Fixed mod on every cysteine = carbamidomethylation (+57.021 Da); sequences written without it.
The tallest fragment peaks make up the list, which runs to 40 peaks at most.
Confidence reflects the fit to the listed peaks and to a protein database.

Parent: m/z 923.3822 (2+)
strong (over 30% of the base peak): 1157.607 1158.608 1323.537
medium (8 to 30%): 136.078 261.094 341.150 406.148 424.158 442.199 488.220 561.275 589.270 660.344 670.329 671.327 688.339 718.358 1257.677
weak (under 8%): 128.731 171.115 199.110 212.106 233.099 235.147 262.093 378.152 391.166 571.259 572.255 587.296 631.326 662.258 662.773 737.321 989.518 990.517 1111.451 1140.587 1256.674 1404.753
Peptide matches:
- EMYVPN[+0.9840]GMADAETECK (0.85)
Formula: C75H116N18O30S3
Precursor error: +12.5 ppm
Bonds covered: 5 of 15
Protein match: Glucosamine-6-phosphate deaminase (nagB, A0A2R7ZXV2)
Position in protein: 91-106
Observed mass: 1844.750 Da
Order not fixed by the main ion series: E1-M2, P5-N6, G7-D10, A11-K16
Annotation:
* 136.078 = imm Y
* 233.099 = a2
* 261.094 = b2
* 406.148 = b3-H2O
* 424.158 = b3
* 737.321 = y6
* 1111.451 = y10
* 1323.537 = y12

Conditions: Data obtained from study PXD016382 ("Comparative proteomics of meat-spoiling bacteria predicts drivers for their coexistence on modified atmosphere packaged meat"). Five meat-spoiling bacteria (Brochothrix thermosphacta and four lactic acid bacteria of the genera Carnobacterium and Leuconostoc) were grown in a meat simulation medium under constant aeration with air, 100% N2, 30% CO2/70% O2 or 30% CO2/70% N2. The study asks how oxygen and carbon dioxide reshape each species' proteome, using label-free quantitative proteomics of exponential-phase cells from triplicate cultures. Digestion: trypsin. MS instrument: Q Exactive HF-X | fragmentation: HCD.